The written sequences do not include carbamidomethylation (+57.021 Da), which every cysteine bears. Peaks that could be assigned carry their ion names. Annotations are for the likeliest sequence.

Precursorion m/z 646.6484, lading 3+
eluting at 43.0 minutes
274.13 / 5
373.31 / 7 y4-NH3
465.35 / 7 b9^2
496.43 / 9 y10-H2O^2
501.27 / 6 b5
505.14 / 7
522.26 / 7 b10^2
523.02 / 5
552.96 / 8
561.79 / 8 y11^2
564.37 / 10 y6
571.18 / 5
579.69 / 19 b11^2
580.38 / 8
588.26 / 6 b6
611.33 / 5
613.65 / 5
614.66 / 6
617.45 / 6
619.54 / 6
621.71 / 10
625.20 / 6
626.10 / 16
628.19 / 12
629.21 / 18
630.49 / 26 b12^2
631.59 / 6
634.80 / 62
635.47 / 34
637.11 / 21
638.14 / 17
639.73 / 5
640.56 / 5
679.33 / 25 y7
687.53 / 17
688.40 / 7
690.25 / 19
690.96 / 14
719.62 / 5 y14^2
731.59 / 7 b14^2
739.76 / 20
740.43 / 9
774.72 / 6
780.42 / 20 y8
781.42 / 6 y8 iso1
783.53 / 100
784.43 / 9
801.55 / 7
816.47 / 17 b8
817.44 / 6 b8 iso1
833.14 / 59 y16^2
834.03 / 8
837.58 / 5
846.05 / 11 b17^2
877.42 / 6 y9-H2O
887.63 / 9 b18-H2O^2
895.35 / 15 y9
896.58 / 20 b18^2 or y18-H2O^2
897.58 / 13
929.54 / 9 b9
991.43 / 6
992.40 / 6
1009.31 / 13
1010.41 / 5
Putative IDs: {"KSGEVSVELNDTDSSAATK": "99%"}
Chemical formula: C78H132N22O35 | Calculated mass: 1936.9225 Da | Bond coverage: 11 of 18 | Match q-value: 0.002 | Observed mass: 1936.923 Da | Specificity: one end was not made by the enzyme

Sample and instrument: This one is from Borreliella burgdorferi. The digest was prepared with trypsin. How were the spectra acquired? On LTQ Orbitrap Velos, using CID. Fragment tolerance: 0.5 m/z.